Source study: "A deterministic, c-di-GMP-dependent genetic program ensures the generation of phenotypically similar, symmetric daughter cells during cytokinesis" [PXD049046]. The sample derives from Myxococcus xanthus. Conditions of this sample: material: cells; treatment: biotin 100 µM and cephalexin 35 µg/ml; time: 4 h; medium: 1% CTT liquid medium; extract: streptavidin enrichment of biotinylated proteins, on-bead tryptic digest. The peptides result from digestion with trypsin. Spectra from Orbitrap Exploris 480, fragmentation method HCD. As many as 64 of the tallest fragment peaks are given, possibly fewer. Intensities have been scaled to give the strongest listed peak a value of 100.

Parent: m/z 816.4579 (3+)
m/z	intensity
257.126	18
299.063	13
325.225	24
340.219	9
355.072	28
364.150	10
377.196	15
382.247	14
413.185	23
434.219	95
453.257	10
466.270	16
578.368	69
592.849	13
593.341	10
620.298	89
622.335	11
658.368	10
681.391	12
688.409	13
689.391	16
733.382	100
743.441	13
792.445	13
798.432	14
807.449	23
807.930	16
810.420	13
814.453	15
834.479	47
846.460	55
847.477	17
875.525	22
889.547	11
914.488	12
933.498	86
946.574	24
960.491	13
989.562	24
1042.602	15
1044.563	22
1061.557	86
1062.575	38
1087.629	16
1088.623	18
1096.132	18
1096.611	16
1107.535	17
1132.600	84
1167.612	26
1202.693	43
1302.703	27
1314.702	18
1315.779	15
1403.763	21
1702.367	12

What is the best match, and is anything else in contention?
{"GAQPVKPGVPLTGIAQSLLWGMAR": "very strong, 99%"}

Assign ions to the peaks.
377.196 y3
434.219 y4
620.298 y5
733.382 y6
846.460 y7
933.498 y8
1061.557 y9
1132.600 y10
1302.703 y12
1403.763 y13
807.449 y15²⁺
1096.132 y21²⁺
257.126 b3
834.479 b9
466.270 b10²⁺
1202.693 b13
1315.779 b14
798.432 y15-H2O²⁺
989.562 y19-NH3²⁺
1087.629 y21-NH3²⁺
592.849 b13-H2O²⁺
593.341 b13-NH3²⁺
792.445 b17-H2O²⁺
325.225 int(PVK)
382.247 int(VKPG)
578.368 int(PVKPGV)

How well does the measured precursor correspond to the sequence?
Calculated m/z 816.4579 implies an error of 0.0 ppm.

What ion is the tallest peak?
m/z 733.382, ion y6, the last 6 residues (LWGMAR), charge 1+.

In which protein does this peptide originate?
Non-ribosomal peptide synthase/polyketide synthase (MXAN_4299, Q1D4E9), residues 2485 to 2508.